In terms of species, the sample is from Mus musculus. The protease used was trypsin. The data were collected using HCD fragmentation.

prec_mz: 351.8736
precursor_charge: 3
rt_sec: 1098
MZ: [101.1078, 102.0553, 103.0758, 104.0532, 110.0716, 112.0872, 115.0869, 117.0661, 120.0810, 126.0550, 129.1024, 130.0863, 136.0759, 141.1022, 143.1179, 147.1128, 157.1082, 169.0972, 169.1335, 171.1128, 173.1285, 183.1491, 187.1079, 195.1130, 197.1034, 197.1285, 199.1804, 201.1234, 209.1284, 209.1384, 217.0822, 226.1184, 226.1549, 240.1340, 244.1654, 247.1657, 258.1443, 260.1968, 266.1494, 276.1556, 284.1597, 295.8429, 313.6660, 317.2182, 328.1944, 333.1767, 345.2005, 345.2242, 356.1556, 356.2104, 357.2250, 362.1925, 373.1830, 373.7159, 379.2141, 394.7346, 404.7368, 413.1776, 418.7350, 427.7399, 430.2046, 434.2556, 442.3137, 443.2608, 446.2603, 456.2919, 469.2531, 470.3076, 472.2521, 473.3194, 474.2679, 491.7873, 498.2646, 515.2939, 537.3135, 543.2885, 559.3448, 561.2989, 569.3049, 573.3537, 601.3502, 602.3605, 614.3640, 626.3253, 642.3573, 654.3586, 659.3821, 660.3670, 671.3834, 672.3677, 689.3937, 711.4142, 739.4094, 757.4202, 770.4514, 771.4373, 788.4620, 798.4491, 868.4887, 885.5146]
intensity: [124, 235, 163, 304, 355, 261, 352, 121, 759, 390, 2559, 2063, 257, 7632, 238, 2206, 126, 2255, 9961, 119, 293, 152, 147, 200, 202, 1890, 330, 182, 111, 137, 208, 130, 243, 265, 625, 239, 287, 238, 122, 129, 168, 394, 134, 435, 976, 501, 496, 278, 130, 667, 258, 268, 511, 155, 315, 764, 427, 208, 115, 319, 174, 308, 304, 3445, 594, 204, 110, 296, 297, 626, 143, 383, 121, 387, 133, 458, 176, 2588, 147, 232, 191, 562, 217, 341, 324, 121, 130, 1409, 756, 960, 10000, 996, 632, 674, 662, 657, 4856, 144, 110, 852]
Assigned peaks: 147.1128 is y1 +K | 260.1968 is y2 +L | 317.2182 is y3 +G | 473.3194 is y4 +R | 602.3605 is y5 +E | 689.3937 is y6 +S | 345.2005 is y6++ | 788.4620 is y7 +V | 394.7346 is y7++ | 885.5146 is y8 +P | 443.2608 is y8++ | 295.8429 is y8+++ | 491.7873 is y9++ +P | 328.1944 is y9+++ | 169.0972 is b2 +AP | 266.1494 is b3 +P | 129.1024 is y1-H2O | 130.0863 is y1-NH3 | 456.2919 is y4-NH3 | 671.3834 is y6-H2O | 672.3677 is y6-NH3 | 770.4514 is y7-H2O | 771.4373 is y7-NH3 | 868.4887 is y8-NH3 | 434.2556 is y8-H2O++ | 141.1022 is a2 | 143.1179 is int GL-CO | 169.1335 is int PV-CO | 171.1128 is int GL | 187.1079 is int VS | 195.1130 is int PP | 197.1285 is int PV | 217.0822 is int SE | 284.1597 is int PVS | 373.1830 is int SER | 430.2046 is int SERG | 472.2521 is int VSER | 569.3049 is int PVSER | 626.3253 is int PVSERG | 101.1078 is Imm-K | 102.0553 is Imm-E | 112.0872 is Imm-R-NH3
Call: APPVSERGLK 99%
PTMs: none; Error: +1.1 ppm; Share of listed intensity explained: 75%; Bonds covered: 9 of 9